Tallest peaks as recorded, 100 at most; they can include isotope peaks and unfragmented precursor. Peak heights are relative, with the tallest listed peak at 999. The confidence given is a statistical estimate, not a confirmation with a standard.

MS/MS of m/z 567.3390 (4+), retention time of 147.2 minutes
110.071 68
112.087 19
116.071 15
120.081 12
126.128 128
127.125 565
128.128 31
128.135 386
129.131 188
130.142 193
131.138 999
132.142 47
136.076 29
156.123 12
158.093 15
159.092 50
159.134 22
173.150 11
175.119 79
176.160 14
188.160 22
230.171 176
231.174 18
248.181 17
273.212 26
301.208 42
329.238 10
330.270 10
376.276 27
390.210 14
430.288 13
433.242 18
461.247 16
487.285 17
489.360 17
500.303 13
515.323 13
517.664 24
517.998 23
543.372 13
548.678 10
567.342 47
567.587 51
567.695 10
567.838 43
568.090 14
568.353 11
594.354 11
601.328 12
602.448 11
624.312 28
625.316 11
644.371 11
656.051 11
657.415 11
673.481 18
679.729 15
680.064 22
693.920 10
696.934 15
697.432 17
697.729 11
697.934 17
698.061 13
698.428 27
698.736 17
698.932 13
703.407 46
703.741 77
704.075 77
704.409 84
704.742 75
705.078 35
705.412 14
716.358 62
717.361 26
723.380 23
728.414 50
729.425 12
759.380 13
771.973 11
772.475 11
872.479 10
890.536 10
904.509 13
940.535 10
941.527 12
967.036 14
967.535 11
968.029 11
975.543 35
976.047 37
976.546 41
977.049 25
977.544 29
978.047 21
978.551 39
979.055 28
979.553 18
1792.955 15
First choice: [TMT6plex]-AWNDIK[TMT6plex]K[TMT6plex]VYASQR
Match probability: 0.99
Modified residues: a TMT 6/10/11-plex tag on the N-terminus, a TMT 6/10/11-plex tag on K6 and a TMT 6/10/11-plex tag on K7 | Formula: C95[13C]12H171N24[15N]3O26 | Theoretical neutral mass: 2265.3202 Da | Precursor mass error: +2.9 ppm | Bonds covered: 9 of 12 | From protein: Large ribosomal subunit protein uL4 (Rpl4, Q9D8E6) | Organism: Mus musculus | Precursor neutral mass: 2265.327 Da | Order not shown by the fragments: I5-K7, S11-Q12
Marked peaks: 175.119 = y1, 390.210 = y3, 461.247 = y4, 624.312 = y5, 723.380 = y6, 517.664 = y9(3+), 890.536 = y11(2+), 656.051 = y12(3+), 301.208 = b1, 487.285 = b2, 601.328 = b3, 716.358 = b4, 772.475 = b7(2+), 515.323 = b7(3+), 158.093 = y1-NH3, 273.212 = a1, 567.342 = precursor(4+), 112.087 = imm. R-NH3, 136.076 = imm. Y, 159.092 = imm. W, 230.171 = tag ion, 126.128 = tag reporter, 127.125 = tag reporter, 128.128 = tag reporter, 128.135 = tag reporter, 129.131 = tag reporter, 130.142 = tag reporter, 131.138 = tag reporter, 132.142 = tag reporter 13C, 231.174 = tag ion 13C, 517.998 = y9(3+) 13C, 567.587 = precursor(4+) 13C, 567.838 = precursor(4+) 13C2, 568.090 = precursor(4+) 13C3, 625.316 = y5 13C, 717.361 = b4 13C

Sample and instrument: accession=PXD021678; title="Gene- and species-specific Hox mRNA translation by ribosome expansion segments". Sampled organism(s): Mus musculus. Sample conditions: strain: C3H/10T1/2; material: cell lysate; extract: 4xS1m aptamer RNA pulldown, RNase A eluate. The protease here was trypsin. Setup: LTQ Orbitrap Elite, HCD.